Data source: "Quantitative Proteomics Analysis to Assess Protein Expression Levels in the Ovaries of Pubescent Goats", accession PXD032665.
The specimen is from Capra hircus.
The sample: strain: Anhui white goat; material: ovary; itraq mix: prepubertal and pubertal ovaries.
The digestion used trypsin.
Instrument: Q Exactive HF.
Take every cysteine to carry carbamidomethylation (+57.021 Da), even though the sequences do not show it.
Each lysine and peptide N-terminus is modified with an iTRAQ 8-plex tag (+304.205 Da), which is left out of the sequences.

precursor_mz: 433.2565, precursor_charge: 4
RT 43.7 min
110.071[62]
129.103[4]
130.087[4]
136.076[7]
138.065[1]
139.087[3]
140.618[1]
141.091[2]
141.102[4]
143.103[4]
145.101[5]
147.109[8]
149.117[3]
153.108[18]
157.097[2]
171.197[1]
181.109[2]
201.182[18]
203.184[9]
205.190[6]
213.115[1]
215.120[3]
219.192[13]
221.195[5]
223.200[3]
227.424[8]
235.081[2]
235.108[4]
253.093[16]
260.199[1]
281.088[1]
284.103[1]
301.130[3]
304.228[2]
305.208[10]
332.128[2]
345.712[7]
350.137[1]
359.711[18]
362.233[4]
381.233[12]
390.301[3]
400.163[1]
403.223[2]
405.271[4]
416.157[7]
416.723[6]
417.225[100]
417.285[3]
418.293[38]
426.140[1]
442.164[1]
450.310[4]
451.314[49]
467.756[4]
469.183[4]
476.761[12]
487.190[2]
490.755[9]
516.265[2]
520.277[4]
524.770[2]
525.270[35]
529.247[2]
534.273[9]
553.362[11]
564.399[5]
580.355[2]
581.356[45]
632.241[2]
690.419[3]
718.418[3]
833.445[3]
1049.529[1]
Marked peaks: 451.314 = y1, 564.399 = y2, 418.293 = b1, 581.356 = b2, 718.418 = b3, 359.711 = b3^2, 833.445 = b4, 417.225 = b4^2, 490.755 = b5^2, 534.273 = b6^2, 1049.529 = b6-H2O, 525.270 = b6-H2O^2, 390.301 = a1, 553.362 = a2, 690.419 = a3, 235.108 = internal FS, 253.093 = internal HD, 301.130 = internal YH, 416.157 = internal YHD, 487.190 = internal HDFS, 110.071 = imm H, 136.076 = imm Y, 305.208 = tag ion
Possible identities:
* LYHDFSVLK - 99%
Formula: C68[13C]14H128N18[15N]2O20
Precursor error: -3.2 ppm
Intensity explained: 67%
Observed mass: 1728.997 Da